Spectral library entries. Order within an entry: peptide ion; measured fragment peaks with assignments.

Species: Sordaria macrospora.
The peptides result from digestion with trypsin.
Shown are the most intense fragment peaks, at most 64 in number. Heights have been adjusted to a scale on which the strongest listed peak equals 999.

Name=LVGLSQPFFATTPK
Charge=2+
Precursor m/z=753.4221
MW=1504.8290
120.081,39 (immonium F)
126.454,16
129.103,24 (y1-18)
143.118,104 (int. GL-28)
147.113,30 (y1)
159.092,85
171.113,93 (int. GL)
171.150,16
185.164,607 (a2)
198.087,16 (int. SQ-18)
201.123,15 (int. LS)
213.160,291 (b2)
216.098,83 (int. SQ)
221.129,16
240.134,30 (int. GLS-18)
244.165,131 (y2)
245.128,38 (int. PF)
249.122,20
257.160,22
258.144,64 (int. GLS)
270.181,491 (b3)
306.160,15
311.172,30
339.201,47
345.212,70 (y3)
355.271,150 (a4)
357.213,32 (int. VGLS)
368.193,42
383.264,34 (b4)
386.204,18 (int. GLSQ)
392.196,57 (int. PFF)
410.239,16
435.201,18
446.263,64 (y4)
451.300,31
454.746,32 (y8(2+))
463.234,51 (int. PFFA)
467.258,48
470.297,15 (b5)
499.284,17 (y5-18)
517.299,79 (y5)
546.269,41
603.296,21
629.304,50
647.316,115
660.314,17
664.373,70 (y6)
665.331,39 (int. PFFATT)
811.432,57 (y7)
862.408,31
864.462,23
872.462,23
880.415,20
890.484,28 (y8-18)
908.487,999 (y8)
1018.524,24 (y9-18)
1019.515,132 (y9-17)
1032.512,15
1036.540,75 (y9)
1105.547,31
1123.577,434 (y10)
1236.666,17 (y11)
1275.686,15 (y12-18)
1293.678,372 (y12)
Certainty: 99%

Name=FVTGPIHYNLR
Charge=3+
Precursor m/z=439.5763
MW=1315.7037
103.054,11
110.071,107 (immonium H)
120.081,999 (immonium F)
127.087,25 (int. GP-28)
131.082,21 (int. TG-28)
136.076,10 (immonium Y)
155.081,48 (int. GP)
159.077,29 (int. TG)
173.129,51 (int. VT-28)
175.119,60 (y1)
183.149,148 (int. PI-28)
201.123,13 (int. VT)
211.145,30 (int. PI)
219.149,573 (a2)
240.171,12
247.144,89 (b2)
256.131,67 (int. TGP)
257.197,14
288.202,17 (y2)
301.129,13 (int. HY)
341.218,57
348.203,23 (int. PIH)
369.221,10
402.247,59 (y3)
408.230,26 (y6(2+))
413.222,31
437.717,18
447.748,13
456.755,140 (y7(2+))
478.276,33
488.263,11
506.272,28
513.778,12
535.791,235 (y9(2+))
540.782,31
565.309,374 (y4)
576.319,29 (y10-18(2+))
585.325,26 (y10(2+))
669.343,11
685.346,30 (y5-17)
702.371,935 (y5)
737.367,12
815.451,130 (y6)
912.504,65 (y7)
969.535,329 (y8)
1052.567,57 (y9-18)
Certainty: 99%

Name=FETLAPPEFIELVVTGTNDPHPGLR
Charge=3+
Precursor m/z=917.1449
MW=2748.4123
191.115,15
213.087,14 (int. DP)
215.139,33 (int. TL)
219.113,23
231.098,10 (int. ET)
249.123,63 (a2)
277.118,102 (b2)
286.176,26 (int. TLA)
324.155,20 (int. PPE)
326.171,26
360.155,77 (b3-18)
378.166,88 (b3)
397.207,13
415.219,27 (int. ETLA)
431.191,27
442.278,80 (y4)
445.244,11
449.203,14
471.223,27 (int. PPEF)
473.241,24 (b4-18)
491.249,10 (b4)
516.282,10
517.271,14
534.291,16 (a5)
544.276,37 (b5-18)
556.312,14
562.284,15 (b5)
584.308,44 (int. PPEFI)
676.389,421 (y6)
713.353,62 (int. PPEFIE)
798.437,18
826.434,73
897.480,18
905.460,12 (y8)
925.503,91
996.529,18
1006.498,18 (y9)
1024.574,58
1063.528,87 (y10)
1086.072,21 (y20-17(2+))
1086.555,15
1097.573,10
1125.607,14
1130.600,33
1164.569,113 (y11)
1263.646,137 (y12)
1362.699,79 (y13)
1475.790,29 (y14)
1476.816,34
1512.759,126
1604.829,52 (y15)
1717.910,13 (y16)
1747.845,18
2091.075,46 (y19)
2188.140,999 (y20)
Certainty: 99%

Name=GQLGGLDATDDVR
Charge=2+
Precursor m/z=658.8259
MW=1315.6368
101.071,24 (immonium Q)
120.081,13
126.479,12
129.066,76
129.102,76
136.076,13
141.066,43
143.118,23 (int. LG-28)
152.034,29
158.092,33 (a2)
169.061,255 (b2-17)
171.113,46 (int. LG)
175.119,79 (y1)
186.087,814 (b2)
197.128,11
198.626,15
211.145,13
228.134,82 (int. LGG)
243.108,15
245.158,12
254.150,56
257.160,11 (y2-17)
274.187,471 (y2)
282.145,28 (b3-17)
297.156,16
299.172,88 (b3)
311.171,39
313.223,58
338.183,54 (b4-18)
339.165,48 (b4-17)
343.161,31 (int. GGLD)
356.193,13 (b4)
368.192,26
389.213,92 (y3)
396.188,19
424.256,38
456.245,11
481.277,33
504.237,46 (y4)
509.273,17 (b6-17)
526.299,12 (b6)
582.257,10
605.288,144 (y5)
621.319,12
628.340,14
676.326,333 (y6)
712.325,15
773.332,10
774.320,12 (y7-17)
791.353,518 (y7)
795.367,17
866.261,10
886.583,11
904.437,122 (y8)
943.407,12
961.457,335 (y9)
991.484,20
1000.461,17 (y10-18)
1018.479,999 (y10)
1019.468,16
1055.465,23
1131.563,455 (y11)
Certainty: 99%